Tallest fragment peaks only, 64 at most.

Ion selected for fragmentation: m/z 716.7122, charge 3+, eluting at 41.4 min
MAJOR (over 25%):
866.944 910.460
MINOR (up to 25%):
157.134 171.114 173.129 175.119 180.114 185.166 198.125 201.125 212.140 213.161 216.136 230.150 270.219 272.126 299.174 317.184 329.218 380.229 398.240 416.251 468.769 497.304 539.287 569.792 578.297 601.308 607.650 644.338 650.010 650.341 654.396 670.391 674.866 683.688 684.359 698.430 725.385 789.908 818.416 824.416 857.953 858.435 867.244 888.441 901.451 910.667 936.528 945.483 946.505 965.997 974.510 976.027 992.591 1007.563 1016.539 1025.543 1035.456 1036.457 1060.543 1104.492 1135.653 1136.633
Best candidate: VTKSPGETSK[+56.0262]PRPFAGGGYR
Confidence in the match: fairly high
Other possibilities: none
PTMs: propionylation on K10
Molecular formula: C95H150N28O29
Measured neutral mass: 2147.115 Da
Order not shown by the fragments: S9-K10, P11-R12, P13-Y19
Matched peaks: y1 at 175.119; y8 at 824.416; y10++ at 539.287; y12++ at 674.866; y13++ at 725.385; y14++ at 789.908; y15++ at 818.416; y16++ at 866.944; y17++ at 910.460; y18++ at 974.510; y18+++ at 650.010; y19+++ at 683.688; b2 at 201.125; b3 at 329.218; b4 at 416.251; y10-NH3 at 1060.543; y16-NH3++ at 858.435; y17-H2O++ at 901.451; y18-NH3++ at 965.997; b4-H2O at 398.240; a2 at 173.129; internal-KS-H2O at 198.125; internal-TK-H2O at 212.140; internal-KS at 216.136; internal-TK at 230.150; internal-TKS-H2O at 299.174; internal-TKS at 317.184; y18+++ isotope at 650.341

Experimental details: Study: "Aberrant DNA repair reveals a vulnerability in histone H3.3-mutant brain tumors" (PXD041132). Species of origin: Homo sapiens. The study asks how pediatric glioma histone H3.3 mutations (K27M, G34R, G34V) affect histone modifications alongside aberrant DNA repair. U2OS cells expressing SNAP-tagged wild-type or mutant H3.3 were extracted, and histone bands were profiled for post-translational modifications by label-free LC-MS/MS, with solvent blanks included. The sample: strain: U2OS; material: cells (histone gel bands from total extract). Digestion: trypsin. Setup: Q Exactive HF, HCD.